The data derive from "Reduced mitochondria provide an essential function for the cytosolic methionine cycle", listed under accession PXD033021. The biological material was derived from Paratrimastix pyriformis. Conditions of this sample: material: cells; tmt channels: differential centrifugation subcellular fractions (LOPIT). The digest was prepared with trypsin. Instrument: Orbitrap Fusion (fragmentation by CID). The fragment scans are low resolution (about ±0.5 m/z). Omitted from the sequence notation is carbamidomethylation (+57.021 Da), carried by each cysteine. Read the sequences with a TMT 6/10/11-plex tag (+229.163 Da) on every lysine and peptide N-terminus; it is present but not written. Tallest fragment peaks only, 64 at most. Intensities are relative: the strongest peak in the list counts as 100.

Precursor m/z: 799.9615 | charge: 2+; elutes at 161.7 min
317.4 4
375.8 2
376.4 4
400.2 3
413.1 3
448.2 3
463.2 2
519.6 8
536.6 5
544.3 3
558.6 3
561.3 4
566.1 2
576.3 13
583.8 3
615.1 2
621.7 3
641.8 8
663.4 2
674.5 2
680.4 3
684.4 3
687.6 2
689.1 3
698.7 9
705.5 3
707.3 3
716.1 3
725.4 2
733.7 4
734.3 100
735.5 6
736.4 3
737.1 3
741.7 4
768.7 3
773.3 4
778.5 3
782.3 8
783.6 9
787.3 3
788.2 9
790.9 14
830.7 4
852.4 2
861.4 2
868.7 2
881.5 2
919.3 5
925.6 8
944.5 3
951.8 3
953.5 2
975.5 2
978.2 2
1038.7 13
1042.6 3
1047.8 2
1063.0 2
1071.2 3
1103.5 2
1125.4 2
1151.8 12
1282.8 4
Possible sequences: {"AQQGPTLLLMNAL": "90%"}
Modified residues: only the fixed ones | Calculated mass: 1597.9065 Da | Precursor mass error: +1.2 ppm | Bonds covered: 5 of 12 | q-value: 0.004 | Precursor neutral mass: 1597.908 Da | Termini: one end was not made by the enzyme
Ions assigned:
  790.9 prec-H2O++
  1038.7 b8
  1151.8 b9
  925.6 b7
  317.4 y3
  561.3 y5
  1282.8 b10
  544.3 y5-NH3
  448.2 y4
  1042.6 y10
  674.5 y6